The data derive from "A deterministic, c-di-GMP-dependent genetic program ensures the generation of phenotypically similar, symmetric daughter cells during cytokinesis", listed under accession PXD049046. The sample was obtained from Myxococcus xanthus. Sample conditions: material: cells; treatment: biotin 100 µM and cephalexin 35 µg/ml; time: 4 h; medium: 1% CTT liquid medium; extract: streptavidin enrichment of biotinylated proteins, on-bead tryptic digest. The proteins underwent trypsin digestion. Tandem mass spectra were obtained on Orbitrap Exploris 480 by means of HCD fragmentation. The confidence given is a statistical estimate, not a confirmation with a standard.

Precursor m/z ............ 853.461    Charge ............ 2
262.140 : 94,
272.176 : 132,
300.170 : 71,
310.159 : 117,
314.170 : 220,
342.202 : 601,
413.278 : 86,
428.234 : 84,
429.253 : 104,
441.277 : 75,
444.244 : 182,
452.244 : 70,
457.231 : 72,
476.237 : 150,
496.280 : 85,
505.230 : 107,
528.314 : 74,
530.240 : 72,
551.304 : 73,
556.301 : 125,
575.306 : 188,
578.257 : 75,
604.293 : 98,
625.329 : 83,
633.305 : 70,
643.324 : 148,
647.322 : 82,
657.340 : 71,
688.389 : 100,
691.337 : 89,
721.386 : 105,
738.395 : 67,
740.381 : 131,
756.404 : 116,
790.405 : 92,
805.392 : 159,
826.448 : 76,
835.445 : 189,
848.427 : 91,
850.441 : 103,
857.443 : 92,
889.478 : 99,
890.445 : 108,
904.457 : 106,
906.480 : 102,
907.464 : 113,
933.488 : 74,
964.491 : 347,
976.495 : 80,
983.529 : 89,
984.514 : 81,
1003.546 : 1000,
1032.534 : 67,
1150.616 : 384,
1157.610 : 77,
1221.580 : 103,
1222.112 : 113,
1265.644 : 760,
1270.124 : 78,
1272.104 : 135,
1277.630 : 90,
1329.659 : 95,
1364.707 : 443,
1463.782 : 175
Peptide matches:
- IEVVDFPAFIVVDDK	90%
Modifications: none; Molecular formula: C81H124N16O24; Backbone bonds with an ion: 10 of 14; Stretches of unproven order: I1-E2, P7-A8, V12-D13, D14-K15
Marked peaks: y2 at 262.14; internal-VVD at 314.17; b3 at 342.20; a4 at 413.28; internal-PAFI at 429.25; b4 at 441.28; y4 at 476.24; b5 at 556.30; y5 at 575.31; y6 at 688.39; y7 at 835.45; y8-NH3 at 889.48; y9 at 1003.55; y10 at 1150.62; y11 at 1265.64; y12 at 1364.71; y13 at 1463.78